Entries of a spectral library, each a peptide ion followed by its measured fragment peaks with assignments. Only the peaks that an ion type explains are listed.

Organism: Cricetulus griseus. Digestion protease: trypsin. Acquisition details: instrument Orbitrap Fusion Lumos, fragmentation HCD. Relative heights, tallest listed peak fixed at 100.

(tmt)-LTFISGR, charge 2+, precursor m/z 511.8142
```text
120.081 = 43 (imm(F))
158.093 = 23 (y1-17)
175.119 = 32 (y1)
215.114 = 10 (y2-17)
230.171 = 100 (cleaved tag)
232.141 = 6 (y2)
302.146 = 15 (y3-17)
315.260 = 19 (a1)
319.173 = 7 (y3)
343.255 = 24 (b1)
432.257 = 6 (y4)
444.302 = 32 (b2)
502.809 = 11 (precursor-18^2+)
563.376 = 16 (a3)
573.361 = 10 (b3-18)
579.326 = 12 (y5)
591.371 = 68 (b3)
676.460 = 9 (a4)
680.373 = 32 (y6)
704.455 = 27 (b4)
791.487 = 13 (b5)
```
Match confidence: 99%

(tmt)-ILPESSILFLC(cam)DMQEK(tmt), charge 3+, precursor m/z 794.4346
```text
120.081 = 67 (imm(F))
230.170 = 87 (cleaved tag)
233.165 = 15 (internal LF-28)
261.160 = 9 (internal LF)
276.065 = 18 (internal C(cam)D)
315.260 = 10 (a1)
343.255 = 24 (b1)
376.276 = 71 (y1)
456.338 = 65 (b2)
487.308 = 11 (y2-18)
505.319 = 49 (y2)
616.350 = 14 (y3-17)
633.377 = 30 (y3)
682.434 = 26 (b4)
751.455 = 17 (b5-18)
764.418 = 36 (y4)
769.466 = 18 (b5)
828.503 = 9 (a6)
838.488 = 81 (b6-18)
856.498 = 100 (b6)
879.445 = 35 (y5)
941.587 = 14 (a7)
951.572 = 14 (b7-18)
969.582 = 66 (b7)
1039.475 = 46 (y6)
1082.666 = 43 (b8)
1152.560 = 18 (y7)
1229.736 = 15 (b9)
1299.628 = 16 (y8)
```
Match confidence: 99%

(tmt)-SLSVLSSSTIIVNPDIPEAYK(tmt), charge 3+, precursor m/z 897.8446
```text
136.076 = 11 (imm(Y))
185.092 = 5 (internal PD-28)
212.103 = 20 (internal NP)
213.087 = 21 (internal PD)
227.103 = 8 (internal PE)
230.170 = 100 (cleaved tag)
298.140 = 7 (internal PEA)
326.171 = 5 (internal PDI)
327.130 = 7 (internal NPD)
376.276 = 56 (y1)
430.286 = 5 (b2)
517.319 = 11 (b3)
539.339 = 15 (y2)
610.376 = 19 (y3)
616.387 = 38 (b4)
729.471 = 32 (b5)
739.419 = 7 (y4)
798.493 = 8 (b6-18)
816.503 = 15 (b6)
836.472 = 64 (y5)
885.524 = 5 (b7-18)
903.536 = 8 (b7)
949.553 = 9 (y6)
972.556 = 11 (b8-18)
990.567 = 7 (b8)
1073.603 = 31 (b9-18)
1091.614 = 11 (b9)
1161.635 = 15 (y8)
1186.687 = 6 (b10-18)
1204.698 = 7 (b10)
```
Match confidence: 99%

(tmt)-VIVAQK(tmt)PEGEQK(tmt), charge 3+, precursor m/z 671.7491
```text
230.170 = 100 (cleaved tag)
301.244 = 21 (a1)
329.239 = 36 (b1)
376.276 = 15 (y1)
414.328 = 4 (a2)
442.323 = 29 (b2)
486.324 = 4 (y2-18)
504.335 = 12 (y2)
513.397 = 3 (a3)
541.392 = 21 (b3)
549.376 = 12 (b6^2+)
557.361 = 4 (internal AQK(tmt))
612.428 = 14 (b4)
637.380 = 6 (y7^2+)
656.429 = 3 (internal VAQK(tmt))
662.424 = 5 (b8^2+)
666.078 = 3 (precursor-17^3+)
690.398 = 16 (y4)
701.409 = 3 (y8^2+)
736.927 = 11 (y9^2+)
740.487 = 11 (b5)
755.456 = 3 (b10^2+)
786.461 = 9 (y10^2+)
819.440 = 5 (y5)
843.003 = 12 (y11^2+)
898.483 = 3 (y6-18)
916.494 = 58 (y6)
```
Match confidence: 99%